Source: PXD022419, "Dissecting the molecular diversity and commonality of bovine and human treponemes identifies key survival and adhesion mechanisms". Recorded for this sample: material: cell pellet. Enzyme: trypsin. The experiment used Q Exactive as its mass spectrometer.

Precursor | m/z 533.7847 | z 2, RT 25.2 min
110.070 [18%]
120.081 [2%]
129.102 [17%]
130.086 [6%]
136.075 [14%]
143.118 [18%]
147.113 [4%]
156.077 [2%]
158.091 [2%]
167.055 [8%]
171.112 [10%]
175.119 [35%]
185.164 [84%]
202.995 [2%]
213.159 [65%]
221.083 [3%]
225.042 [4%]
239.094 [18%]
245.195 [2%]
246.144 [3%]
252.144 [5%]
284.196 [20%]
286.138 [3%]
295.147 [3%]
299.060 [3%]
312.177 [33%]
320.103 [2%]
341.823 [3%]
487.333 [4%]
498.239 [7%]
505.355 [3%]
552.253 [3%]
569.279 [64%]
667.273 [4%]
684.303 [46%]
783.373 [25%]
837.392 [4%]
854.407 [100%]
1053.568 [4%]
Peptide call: IVAVDAGEHR [almost certain]
Chemical formula: C45H75N15O15 | Calculated mass: 1065.5567 Da | Mass error: -1.7 ppm | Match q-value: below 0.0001 | From protein: Thioredoxin domain-containing protein (HMPREF9195_01662, A0AA87NQ64) | Precursor neutral mass: 1065.555 Da | Residues the ladder does not order: I1-V2, G7-E8
Peaks accounted for: 110.070 is H immonium, 143.118 is internal VA-CO, 158.091 is y1-NH3, 171.112 is internal VA, 175.119 is y1, 185.164 is a2, 213.159 is b2, 284.196 is b3, 286.138 is internal AVD, 295.147 is y2-NH3, 312.177 is y2, 498.239 is y4, 552.253 is y5-NH3, 569.279 is y5, 667.273 is y6-NH3, 684.303 is y6, 783.373 is y7, 854.407 is y8